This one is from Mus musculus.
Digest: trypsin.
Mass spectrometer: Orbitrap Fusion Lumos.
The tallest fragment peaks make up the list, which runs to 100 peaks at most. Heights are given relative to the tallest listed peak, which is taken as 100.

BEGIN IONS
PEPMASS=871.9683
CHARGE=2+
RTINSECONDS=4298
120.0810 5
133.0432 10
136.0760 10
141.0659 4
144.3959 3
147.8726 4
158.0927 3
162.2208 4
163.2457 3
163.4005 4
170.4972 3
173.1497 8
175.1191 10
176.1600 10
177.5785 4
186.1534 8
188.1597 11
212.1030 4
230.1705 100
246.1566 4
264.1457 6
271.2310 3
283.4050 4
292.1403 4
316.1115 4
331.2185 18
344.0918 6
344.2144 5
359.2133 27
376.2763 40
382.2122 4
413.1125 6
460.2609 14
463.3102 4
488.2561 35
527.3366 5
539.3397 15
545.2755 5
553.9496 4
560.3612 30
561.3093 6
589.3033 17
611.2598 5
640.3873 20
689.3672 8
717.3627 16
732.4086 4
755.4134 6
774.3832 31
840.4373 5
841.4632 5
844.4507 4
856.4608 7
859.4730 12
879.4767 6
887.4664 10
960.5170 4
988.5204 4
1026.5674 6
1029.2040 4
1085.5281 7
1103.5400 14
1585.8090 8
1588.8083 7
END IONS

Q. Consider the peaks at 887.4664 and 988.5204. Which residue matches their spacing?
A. The spacing comes out at 101.0540. That corresponds to threonine (T), residue mass 101.0477.

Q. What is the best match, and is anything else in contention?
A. [TMT6plex]-EETQGITDTYK[TMT6plex]
Match probability: 99%
Alternatives: none close

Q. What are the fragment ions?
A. 136.0760 is Imm-Y | 230.1705 is cleaved tag | 331.2185 is a1 | 359.2133 is b1 | 376.2763 is y1 | 460.2609 is a2 | 488.2561 is b2 | 539.3397 is y2 | 561.3093 is a3 | 589.3033 is b3 | 640.3873 is y3 | 689.3672 is a4 | 717.3627 is b4 | 755.4134 is y4 | 774.3832 is b5 | 856.4608 is y5 | 859.4730 is a6 | 887.4664 is b6 | 960.5170 is a7 | 988.5204 is b7 | 1026.5674 is y7 | 1085.5281 is b8-H2O | 1103.5400 is b8